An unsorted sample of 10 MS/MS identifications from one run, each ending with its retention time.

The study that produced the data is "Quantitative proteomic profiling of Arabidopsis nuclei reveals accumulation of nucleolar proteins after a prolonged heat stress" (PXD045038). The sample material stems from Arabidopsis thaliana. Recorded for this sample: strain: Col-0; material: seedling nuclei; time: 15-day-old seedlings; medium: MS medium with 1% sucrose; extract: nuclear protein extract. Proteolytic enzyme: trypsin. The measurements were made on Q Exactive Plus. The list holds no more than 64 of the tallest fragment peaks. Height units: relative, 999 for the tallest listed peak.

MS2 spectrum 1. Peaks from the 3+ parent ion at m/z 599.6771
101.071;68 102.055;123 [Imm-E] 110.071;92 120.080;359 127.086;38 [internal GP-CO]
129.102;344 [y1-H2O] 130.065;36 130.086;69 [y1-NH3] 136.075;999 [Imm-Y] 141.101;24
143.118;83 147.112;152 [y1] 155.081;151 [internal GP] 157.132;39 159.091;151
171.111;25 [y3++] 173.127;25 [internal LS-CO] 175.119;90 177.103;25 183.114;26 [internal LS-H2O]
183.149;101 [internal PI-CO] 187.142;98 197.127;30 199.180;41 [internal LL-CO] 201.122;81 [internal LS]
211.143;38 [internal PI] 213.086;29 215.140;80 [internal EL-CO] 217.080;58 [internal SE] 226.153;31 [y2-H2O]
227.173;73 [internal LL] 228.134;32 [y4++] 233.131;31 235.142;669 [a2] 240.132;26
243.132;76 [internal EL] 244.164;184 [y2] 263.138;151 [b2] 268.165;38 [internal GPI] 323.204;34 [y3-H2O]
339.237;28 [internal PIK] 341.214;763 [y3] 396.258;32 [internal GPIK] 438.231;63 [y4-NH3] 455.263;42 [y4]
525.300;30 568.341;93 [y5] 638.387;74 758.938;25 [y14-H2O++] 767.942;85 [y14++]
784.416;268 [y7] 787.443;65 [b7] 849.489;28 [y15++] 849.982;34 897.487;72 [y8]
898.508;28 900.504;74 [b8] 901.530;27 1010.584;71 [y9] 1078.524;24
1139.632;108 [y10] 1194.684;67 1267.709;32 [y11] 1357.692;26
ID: VYGPIKELLSELNPPK (confident, 99%)
RT (min): 57.3

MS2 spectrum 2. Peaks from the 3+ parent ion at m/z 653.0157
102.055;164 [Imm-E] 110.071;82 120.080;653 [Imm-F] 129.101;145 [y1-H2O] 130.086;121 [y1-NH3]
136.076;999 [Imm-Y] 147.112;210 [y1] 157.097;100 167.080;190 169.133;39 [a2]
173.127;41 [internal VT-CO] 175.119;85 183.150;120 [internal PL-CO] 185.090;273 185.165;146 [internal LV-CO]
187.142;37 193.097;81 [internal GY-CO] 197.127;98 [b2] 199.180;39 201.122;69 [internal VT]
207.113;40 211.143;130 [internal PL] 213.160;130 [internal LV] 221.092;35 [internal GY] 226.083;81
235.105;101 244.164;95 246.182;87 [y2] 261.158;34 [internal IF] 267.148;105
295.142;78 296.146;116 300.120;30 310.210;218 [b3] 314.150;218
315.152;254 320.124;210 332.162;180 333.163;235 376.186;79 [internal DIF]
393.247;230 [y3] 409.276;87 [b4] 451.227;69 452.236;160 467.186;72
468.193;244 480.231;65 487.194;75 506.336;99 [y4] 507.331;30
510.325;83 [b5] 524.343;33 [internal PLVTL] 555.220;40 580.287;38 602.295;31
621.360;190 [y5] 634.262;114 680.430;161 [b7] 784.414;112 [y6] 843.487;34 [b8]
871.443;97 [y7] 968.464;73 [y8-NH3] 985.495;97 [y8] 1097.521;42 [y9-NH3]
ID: VPLVTLGYENSYDIFVK (confident, 99%)
RT (min): 58.5

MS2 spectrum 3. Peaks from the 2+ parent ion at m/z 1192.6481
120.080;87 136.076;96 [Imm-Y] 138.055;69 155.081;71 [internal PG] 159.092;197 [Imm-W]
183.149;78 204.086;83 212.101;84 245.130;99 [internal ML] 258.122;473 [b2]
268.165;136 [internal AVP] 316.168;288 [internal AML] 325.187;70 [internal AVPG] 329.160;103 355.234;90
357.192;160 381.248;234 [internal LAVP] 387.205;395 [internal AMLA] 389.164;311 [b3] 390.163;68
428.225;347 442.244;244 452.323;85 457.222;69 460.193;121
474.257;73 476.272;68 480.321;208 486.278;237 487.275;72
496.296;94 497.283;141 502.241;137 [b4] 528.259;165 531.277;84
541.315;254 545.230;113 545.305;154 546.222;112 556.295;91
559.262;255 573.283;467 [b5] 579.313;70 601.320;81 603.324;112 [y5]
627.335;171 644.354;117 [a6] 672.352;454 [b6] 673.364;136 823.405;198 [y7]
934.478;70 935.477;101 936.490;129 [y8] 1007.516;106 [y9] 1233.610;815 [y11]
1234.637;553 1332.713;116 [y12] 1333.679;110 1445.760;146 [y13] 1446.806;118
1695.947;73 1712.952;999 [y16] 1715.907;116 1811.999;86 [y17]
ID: WAMLAVPGILVPEALGYGNWVK (confident, 99%)
RT (min): 80.5

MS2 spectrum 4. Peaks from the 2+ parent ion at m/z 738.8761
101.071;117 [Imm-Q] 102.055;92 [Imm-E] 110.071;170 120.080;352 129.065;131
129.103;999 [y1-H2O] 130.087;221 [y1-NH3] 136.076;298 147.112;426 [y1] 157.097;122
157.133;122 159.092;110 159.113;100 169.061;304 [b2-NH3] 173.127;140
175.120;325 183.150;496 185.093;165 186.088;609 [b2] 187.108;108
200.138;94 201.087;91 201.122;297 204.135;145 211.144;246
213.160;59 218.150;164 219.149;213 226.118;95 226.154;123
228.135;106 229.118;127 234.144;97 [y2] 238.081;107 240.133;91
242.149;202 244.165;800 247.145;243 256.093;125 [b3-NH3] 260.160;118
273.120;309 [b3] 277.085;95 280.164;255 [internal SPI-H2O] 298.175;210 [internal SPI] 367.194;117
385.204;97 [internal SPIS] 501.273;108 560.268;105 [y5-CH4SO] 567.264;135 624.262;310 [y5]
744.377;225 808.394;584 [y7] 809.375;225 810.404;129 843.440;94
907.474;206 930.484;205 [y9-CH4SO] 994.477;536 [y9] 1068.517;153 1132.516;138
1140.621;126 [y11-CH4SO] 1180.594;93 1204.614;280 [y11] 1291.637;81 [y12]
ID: GQSPISVAINEM(+15.99)SK (confident, 99%)
RT (min): 26.9

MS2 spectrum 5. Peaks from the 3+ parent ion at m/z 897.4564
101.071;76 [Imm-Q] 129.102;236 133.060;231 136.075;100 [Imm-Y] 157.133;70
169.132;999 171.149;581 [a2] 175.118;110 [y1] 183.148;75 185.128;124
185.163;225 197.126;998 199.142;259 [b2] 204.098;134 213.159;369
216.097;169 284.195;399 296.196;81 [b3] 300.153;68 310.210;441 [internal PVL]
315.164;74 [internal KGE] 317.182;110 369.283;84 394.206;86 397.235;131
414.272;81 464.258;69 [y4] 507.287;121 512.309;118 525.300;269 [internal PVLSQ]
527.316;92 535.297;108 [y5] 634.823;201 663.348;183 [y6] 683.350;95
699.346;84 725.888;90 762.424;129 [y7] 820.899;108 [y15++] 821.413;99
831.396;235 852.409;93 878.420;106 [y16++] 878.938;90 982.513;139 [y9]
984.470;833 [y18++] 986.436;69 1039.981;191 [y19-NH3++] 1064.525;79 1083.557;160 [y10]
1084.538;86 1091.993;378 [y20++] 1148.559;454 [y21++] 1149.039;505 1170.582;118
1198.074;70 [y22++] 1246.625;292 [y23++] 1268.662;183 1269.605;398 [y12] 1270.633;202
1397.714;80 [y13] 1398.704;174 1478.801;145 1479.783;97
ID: VVPVLSQPDDGWKGETGYVQAAFAR (confident, 99%)
RT (min): 47.2

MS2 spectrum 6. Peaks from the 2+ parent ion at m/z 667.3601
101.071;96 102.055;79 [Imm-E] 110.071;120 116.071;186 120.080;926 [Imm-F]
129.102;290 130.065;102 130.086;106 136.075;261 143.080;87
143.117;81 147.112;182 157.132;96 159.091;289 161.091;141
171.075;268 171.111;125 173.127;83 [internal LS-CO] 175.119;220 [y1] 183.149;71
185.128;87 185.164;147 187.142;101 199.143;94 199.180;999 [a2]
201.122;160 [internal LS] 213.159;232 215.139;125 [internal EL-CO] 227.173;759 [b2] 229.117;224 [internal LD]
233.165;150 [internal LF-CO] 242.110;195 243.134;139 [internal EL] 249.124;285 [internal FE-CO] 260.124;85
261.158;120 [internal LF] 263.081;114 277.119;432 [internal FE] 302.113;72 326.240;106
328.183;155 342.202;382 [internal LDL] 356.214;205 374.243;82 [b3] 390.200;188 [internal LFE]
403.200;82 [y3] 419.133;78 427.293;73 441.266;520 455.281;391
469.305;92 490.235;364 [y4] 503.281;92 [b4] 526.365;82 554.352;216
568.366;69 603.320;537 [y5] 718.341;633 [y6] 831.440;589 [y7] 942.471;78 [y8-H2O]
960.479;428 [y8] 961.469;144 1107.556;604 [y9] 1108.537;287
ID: LLFELDLSNNR (confident, 99%)
RT (min): 51.1

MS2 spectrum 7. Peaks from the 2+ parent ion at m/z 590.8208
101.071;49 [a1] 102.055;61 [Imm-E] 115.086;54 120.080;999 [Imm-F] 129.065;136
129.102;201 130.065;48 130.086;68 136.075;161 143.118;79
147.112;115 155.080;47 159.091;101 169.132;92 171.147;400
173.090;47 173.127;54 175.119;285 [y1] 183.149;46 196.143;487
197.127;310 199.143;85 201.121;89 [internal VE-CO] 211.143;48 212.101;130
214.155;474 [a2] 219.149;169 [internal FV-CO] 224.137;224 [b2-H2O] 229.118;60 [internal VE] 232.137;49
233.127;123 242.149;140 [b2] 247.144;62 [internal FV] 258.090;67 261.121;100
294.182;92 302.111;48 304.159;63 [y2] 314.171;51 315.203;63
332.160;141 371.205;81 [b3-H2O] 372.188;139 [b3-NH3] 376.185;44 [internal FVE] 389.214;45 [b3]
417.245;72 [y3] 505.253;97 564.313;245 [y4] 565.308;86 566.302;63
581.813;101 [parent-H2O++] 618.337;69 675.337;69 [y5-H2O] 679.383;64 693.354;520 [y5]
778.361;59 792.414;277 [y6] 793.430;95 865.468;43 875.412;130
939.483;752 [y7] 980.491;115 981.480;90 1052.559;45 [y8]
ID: QIFVEFLER (confident, 99%)
RT (min): 49.2

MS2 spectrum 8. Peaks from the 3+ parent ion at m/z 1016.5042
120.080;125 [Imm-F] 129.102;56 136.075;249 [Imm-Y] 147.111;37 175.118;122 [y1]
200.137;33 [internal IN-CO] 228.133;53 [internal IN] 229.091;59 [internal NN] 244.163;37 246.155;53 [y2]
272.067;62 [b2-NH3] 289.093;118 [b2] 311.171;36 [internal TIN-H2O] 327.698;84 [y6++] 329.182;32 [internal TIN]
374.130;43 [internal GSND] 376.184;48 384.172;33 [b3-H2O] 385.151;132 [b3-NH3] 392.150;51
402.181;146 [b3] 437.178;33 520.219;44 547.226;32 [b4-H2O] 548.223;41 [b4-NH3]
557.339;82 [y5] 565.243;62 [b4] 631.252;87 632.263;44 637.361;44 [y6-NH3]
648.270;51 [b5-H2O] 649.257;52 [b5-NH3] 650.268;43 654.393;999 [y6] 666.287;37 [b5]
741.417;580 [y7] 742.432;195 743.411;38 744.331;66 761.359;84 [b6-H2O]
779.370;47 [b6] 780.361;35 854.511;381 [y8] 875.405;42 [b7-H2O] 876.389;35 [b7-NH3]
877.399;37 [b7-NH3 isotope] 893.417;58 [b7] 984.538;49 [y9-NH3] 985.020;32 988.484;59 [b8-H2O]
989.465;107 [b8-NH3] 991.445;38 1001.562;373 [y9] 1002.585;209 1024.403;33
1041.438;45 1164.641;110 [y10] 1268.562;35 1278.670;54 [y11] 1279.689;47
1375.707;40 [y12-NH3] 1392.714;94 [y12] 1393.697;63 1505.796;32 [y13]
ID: QC(+57.02)LYTINIGSNDYLNNYFLSPPTLAR (confident, 99%)
RT (min): 64.7

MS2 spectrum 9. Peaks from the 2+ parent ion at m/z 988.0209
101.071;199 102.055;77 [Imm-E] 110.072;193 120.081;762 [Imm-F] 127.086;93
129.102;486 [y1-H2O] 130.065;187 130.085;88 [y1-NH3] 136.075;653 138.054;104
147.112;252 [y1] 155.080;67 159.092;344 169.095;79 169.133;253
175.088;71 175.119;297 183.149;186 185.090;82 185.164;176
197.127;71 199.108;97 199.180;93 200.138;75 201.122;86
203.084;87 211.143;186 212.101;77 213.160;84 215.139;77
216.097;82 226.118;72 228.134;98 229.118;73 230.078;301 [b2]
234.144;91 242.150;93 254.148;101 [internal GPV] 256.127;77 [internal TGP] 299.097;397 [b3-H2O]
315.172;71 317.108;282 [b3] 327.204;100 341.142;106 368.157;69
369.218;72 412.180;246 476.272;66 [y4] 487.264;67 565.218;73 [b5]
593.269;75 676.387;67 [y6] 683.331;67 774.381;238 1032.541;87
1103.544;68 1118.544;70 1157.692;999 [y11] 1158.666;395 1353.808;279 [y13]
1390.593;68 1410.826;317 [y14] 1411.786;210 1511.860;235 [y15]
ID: DNSFTGPVPASLLSLESLK (confident, 99%)
RT (min): 63.4

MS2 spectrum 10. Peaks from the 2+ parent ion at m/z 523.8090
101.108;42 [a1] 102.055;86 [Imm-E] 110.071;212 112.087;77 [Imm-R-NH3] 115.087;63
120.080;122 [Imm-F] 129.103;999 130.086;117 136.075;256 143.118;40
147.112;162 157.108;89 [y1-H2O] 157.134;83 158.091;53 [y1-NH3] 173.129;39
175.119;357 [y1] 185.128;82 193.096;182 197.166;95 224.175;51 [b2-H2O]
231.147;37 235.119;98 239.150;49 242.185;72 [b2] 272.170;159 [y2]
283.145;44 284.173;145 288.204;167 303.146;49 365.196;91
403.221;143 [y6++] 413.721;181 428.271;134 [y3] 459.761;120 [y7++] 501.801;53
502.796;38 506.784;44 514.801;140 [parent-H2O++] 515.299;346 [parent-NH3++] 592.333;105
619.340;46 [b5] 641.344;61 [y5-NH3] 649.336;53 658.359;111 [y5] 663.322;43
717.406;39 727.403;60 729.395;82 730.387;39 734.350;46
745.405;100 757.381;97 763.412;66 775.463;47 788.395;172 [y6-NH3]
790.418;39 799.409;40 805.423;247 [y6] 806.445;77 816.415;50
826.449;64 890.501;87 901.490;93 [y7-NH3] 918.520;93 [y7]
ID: KLFTERPR (confident, 99%)
RT (min): 12.3